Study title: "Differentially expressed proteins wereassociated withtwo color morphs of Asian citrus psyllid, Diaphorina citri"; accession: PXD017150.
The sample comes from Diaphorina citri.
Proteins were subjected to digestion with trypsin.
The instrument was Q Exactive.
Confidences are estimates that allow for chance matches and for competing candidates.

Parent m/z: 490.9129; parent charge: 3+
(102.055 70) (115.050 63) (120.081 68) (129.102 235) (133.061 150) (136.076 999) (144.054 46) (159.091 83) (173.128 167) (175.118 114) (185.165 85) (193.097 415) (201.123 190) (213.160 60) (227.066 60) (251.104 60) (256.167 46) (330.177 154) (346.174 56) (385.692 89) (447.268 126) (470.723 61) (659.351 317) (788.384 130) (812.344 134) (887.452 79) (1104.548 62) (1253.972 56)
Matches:
  GYYSLVEPDGSKR (prob. 90%)
Theoretical neutral mass: 1469.7151 Da; Mass error: +1.2 ppm; Matched intensity: 73%; Bond coverage: 5 of 12
Ion assignments: [(102.055, "Imm-E"), (136.076, "Imm-Y"), (173.128, "internal-SL-CO"), (175.118, "y(1)"), (185.165, "internal-LV-CO"), (193.097, "a(2)"), (201.123, "internal-SL"), (213.160, "internal-LV"), (251.104, "internal-YS"), (330.177, "y(6)^2"), (385.692, "y(7)-H2O^2"), (447.268, "y(4)"), (659.351, "y(6)"), (788.384, "y(7)"), (887.452, "y(8)")]